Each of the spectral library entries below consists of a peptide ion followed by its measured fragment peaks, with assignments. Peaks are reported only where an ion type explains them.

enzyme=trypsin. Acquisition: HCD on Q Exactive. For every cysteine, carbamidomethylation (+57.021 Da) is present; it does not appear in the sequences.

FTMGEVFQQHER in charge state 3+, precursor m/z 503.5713
m/z: 110.071; i: 0.04; ion: imm. H,
m/z: 120.081; i: 1.00; ion: imm. F,
m/z: 175.118; i: 0.16; ion: y1,
m/z: 221.128; i: 0.22; ion: a2,
m/z: 231.113; i: 0.08; ion: b2-H2O,
m/z: 249.123; i: 0.10; ion: b2,
m/z: 286.140; i: 0.07; ion: int(GEV),
m/z: 304.160; i: 0.06; ion: y2,
m/z: 318.111; i: 0.13; ion: int(MGE),
m/z: 340.660; i: 0.04; ion: y5-NH3^2,
m/z: 422.705; i: 0.06; ion: y6^2,
m/z: 441.220; i: 0.08; ion: y3,
m/z: 472.239; i: 0.05; ion: y7^2,
m/z: 565.273; i: 0.06; ion: y9^2,
m/z: 569.282; i: 0.10; ion: y4,
m/z: 680.310; i: 0.05; ion: y5-NH3,
m/z: 697.337; i: 0.18; ion: y5,
m/z: 844.402; i: 0.24; ion: y6,
m/z: 943.481; i: 0.10; ion: y7,
m/z: 1129.531; i: 0.08; ion: y9
How sure: very high, 99%

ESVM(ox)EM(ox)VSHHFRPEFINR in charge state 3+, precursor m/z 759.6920
m/z: 110.071; i: 0.21; ion: imm. H,
m/z: 120.081; i: 0.33; ion: imm. F,
m/z: 175.119; i: 0.64; ion: y1,
m/z: 199.071; i: 0.43; ion: b2-H2O,
m/z: 217.082; i: 0.32; ion: b2,
m/z: 298.140; i: 0.38; ion: b3-H2O,
m/z: 445.176; i: 0.29; ion: b4-H2O,
m/z: 608.322; i: 0.53; ion: y9^2,
m/z: 654.643; i: 0.29; ion: y15^3,
m/z: 676.851; i: 0.61; ion: y10^2,
m/z: 711.353; i: 0.49; ion: y11-H2O^2,
m/z: 720.364; i: 0.82; ion: y11^2,
m/z: 753.684; i: 0.30; ion: p-H2O^3,
m/z: 761.395; i: 1.00; ion: y12-NH3^2,
m/z: 769.896; i: 0.51; ion: y12^2,
m/z: 775.407; i: 0.25; ion: y6,
m/z: 811.424; i: 0.70; ion: y13-CH4SO^2,
m/z: 843.417; i: 0.33; ion: y13^2,
m/z: 875.944; i: 1.00; ion: y14-CH4SO^2,
m/z: 907.947; i: 0.36; ion: y14^2,
m/z: 908.442; i: 0.51; ion: y14^2 13C
How sure: very high, 99%

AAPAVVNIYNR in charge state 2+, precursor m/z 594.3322
m/z: 115.086; i: 0.20; ion: a2,
m/z: 136.076; i: 0.15; ion: imm. Y,
m/z: 143.081; i: 0.09; ion: b2,
m/z: 175.119; i: 0.28; ion: y1,
m/z: 240.134; i: 0.15; ion: b3,
m/z: 268.165; i: 0.64; ion: int(PAV),
m/z: 289.161; i: 0.08; ion: y2,
m/z: 311.171; i: 0.17; ion: b4,
m/z: 339.200; i: 0.06; ion: int(APAV),
m/z: 367.233; i: 0.08; ion: int(PAVV),
m/z: 452.226; i: 0.27; ion: y3,
m/z: 481.276; i: 0.07; ion: int(PAVVN),
m/z: 523.293; i: 0.33; ion: y9^2,
m/z: 565.305; i: 0.17; ion: y4,
m/z: 679.351; i: 0.79; ion: y5,
m/z: 778.419; i: 1.00; ion: y6,
m/z: 877.493; i: 0.76; ion: y7,
m/z: 948.522; i: 0.54; ion: y8,
m/z: 1045.580; i: 0.19; ion: y9
How sure: very high, 99%

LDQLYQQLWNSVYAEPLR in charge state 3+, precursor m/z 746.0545
m/z: 136.076; i: 0.43; ion: imm. Y,
m/z: 159.091; i: 0.50; ion: imm. W,
m/z: 175.119; i: 0.23; ion: y1,
m/z: 183.148; i: 0.08; ion: int(PL-CO),
m/z: 201.122; i: 0.06; ion: a2,
m/z: 207.112; i: 0.08; ion: int(YA-CO),
m/z: 211.144; i: 0.08; ion: int(PL),
m/z: 214.153; i: 0.07; ion: int(QL-CO),
m/z: 229.118; i: 0.10; ion: b2,
m/z: 235.107; i: 0.07; ion: int(YA),
m/z: 242.148; i: 0.06; ion: int(QL),
m/z: 244.092; i: 0.10; ion: int(DQ),
m/z: 257.124; i: 0.05; ion: int(QQ),
m/z: 292.128; i: 0.08; ion: int(YQ),
m/z: 357.177; i: 0.40; ion: b3,
m/z: 368.229; i: 0.17; ion: y3-NH3,
m/z: 385.255; i: 0.38; ion: y3,
m/z: 420.187; i: 0.07; ion: int(YQQ),
m/z: 470.256; i: 0.14; ion: b4,
m/z: 514.293; i: 0.17; ion: y4,
m/z: 585.334; i: 0.41; ion: y5,
m/z: 633.328; i: 0.08; ion: b5,
m/z: 748.398; i: 1.00; ion: y6,
m/z: 761.379; i: 0.08; ion: b6,
m/z: 847.464; i: 0.20; ion: y7,
m/z: 872.414; i: 0.05; ion: b7-NH3,
m/z: 934.499; i: 0.25; ion: y8,
m/z: 1002.513; i: 0.12; ion: b8,
m/z: 1031.510; i: 0.07; ion: y9-NH3,
m/z: 1048.543; i: 0.29; ion: y9,
m/z: 1234.604; i: 0.11; ion: y10
How sure: very high, 99%

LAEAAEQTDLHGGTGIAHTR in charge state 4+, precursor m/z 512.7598
m/z: 110.071; i: 0.46; ion: imm. H,
m/z: 115.086; i: 0.20; ion: int(AA-CO),
m/z: 143.081; i: 0.22; ion: int(AA),
m/z: 157.133; i: 1.00; ion: a2,
m/z: 173.092; i: 0.74; ion: int(AE-CO),
m/z: 175.119; i: 0.24; ion: y1,
m/z: 183.076; i: 0.11; ion: int(AE-H2O),
m/z: 185.128; i: 0.84; ion: b2,
m/z: 201.087; i: 0.95; ion: int(AE),
m/z: 240.097; i: 0.19; ion: int(EQ-H2O),
m/z: 242.634; i: 0.12; ion: y4^2,
m/z: 251.150; i: 0.14; ion: int(LH),
m/z: 254.113; i: 0.11; ion: int(AEA-H2O),
m/z: 258.109; i: 0.07; ion: int(EQ),
m/z: 272.124; i: 0.26; ion: int(AEA),
m/z: 276.166; i: 0.11; ion: y2,
m/z: 314.171; i: 0.12; ion: b3,
m/z: 345.141; i: 0.08; ion: int(QTD),
m/z: 385.206; i: 0.07; ion: b4,
m/z: 413.225; i: 0.21; ion: y3,
m/z: 435.233; i: 0.12; ion: y9^2,
m/z: 484.262; i: 0.48; ion: y4,
m/z: 503.760; i: 0.51; ion: y10^2,
m/z: 560.303; i: 0.25; ion: y11^2,
m/z: 617.812; i: 0.10; ion: y12^2,
m/z: 654.368; i: 0.11; ion: y6,
m/z: 659.334; i: 0.08; ion: y13-H2O^2,
m/z: 668.338; i: 0.33; ion: y13^2,
m/z: 723.364; i: 0.23; ion: y14-H2O^2,
m/z: 723.861; i: 0.45; ion: y14-NH3^2,
m/z: 732.370; i: 0.17; ion: y14^2,
m/z: 787.883; i: 0.15; ion: y15-H2O^2,
m/z: 796.893; i: 0.18; ion: y15^2,
m/z: 812.444; i: 0.18; ion: y8,
m/z: 832.401; i: 0.21; ion: y16^2,
m/z: 867.926; i: 0.11; ion: y17^2,
m/z: 869.456; i: 0.98; ion: y9,
m/z: 1006.515; i: 0.27; ion: y10
How sure: very high, 99%